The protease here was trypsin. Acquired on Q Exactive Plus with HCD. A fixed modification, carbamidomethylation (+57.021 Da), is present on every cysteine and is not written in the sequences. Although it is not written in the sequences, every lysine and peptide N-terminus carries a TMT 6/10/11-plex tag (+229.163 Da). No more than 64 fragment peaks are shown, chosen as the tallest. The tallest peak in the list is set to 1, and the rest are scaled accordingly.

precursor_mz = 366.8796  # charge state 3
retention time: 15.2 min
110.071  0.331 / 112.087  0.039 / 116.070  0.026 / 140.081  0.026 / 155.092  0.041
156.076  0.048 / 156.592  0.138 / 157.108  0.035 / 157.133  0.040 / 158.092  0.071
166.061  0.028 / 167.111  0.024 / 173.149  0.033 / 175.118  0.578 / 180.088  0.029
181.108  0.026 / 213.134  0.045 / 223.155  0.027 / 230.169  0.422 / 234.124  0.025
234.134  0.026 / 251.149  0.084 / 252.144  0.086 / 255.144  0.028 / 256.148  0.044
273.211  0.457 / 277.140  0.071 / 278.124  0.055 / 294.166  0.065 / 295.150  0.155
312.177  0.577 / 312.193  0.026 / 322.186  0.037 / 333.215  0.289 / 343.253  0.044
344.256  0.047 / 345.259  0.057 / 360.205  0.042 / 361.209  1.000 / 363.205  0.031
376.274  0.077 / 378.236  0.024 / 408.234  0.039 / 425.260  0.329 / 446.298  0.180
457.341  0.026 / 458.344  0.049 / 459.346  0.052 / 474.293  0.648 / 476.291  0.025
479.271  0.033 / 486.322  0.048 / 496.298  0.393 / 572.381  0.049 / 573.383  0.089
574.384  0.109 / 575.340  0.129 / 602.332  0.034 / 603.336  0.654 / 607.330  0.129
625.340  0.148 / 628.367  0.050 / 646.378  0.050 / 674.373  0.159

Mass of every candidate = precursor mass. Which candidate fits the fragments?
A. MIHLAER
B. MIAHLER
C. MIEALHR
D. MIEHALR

Option C: MIEALHR.

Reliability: very high, 99%
Peak annotations:
110.07: immonium H
112.09: immonium R-NH3
156.59: y2++
157.11: y1-H2O
158.09: y1-NH3
175.12: y1
213.13: y3++
223.16: int LH-CO
230.17: tag ion
251.15: int LH
294.17: y2-H2O
295.15: y2-NH3
312.18: y2
322.19: int ALH
333.22: a1
361.21: b1
408.23: y3-NH3
425.26: y3
446.30: a2
474.29: b2
479.27: y4-NH3
496.30: y4
575.34: a3
603.34: b3
607.33: y5-H2O
625.34: y5
646.38: a4
674.37: b4